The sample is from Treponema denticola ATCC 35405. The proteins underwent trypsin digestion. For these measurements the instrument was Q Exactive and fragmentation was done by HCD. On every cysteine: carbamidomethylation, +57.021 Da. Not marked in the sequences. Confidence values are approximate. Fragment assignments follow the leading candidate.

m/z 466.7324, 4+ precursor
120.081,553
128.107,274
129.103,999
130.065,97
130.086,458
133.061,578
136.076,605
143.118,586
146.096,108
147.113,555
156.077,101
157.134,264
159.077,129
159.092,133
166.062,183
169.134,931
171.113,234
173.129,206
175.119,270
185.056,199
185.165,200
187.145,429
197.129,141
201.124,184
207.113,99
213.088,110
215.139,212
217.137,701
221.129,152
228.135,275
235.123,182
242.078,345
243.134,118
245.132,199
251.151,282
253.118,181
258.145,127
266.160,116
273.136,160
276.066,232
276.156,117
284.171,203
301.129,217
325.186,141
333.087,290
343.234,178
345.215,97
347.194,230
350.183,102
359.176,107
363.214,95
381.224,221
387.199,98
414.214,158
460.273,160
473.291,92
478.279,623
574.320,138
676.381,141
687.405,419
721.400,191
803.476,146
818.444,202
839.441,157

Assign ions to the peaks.
147.113 (y1 +K), 284.171 (y2 +H), 381.224 (y3 +P), 478.279 (y4 +P), 676.381 (y6 +PT), 839.441 (y7 +Y), 276.066 (b2 +DC), 333.087 (b3 +G), 129.103 (y1-H2O), 130.086 (y1-NH3), 266.160 (y2-H2O), 363.214 (y3-H2O), 414.214 (internal-IHY), 136.076 (imm(Y))

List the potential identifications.
#1 DCGIETVIHYPTPPHK | secure, 99%

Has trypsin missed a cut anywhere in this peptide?
Missed cleavages: none.

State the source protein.
Aminotransferase, DegT/DnrJ/EryC1/StrS family (TDE_1426, Q73MT1), residues 305 to 320.

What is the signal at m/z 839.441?
m/z 839.441 is labelled y7, which refers to the last 7 residues (YPTPPHK), charge 1+.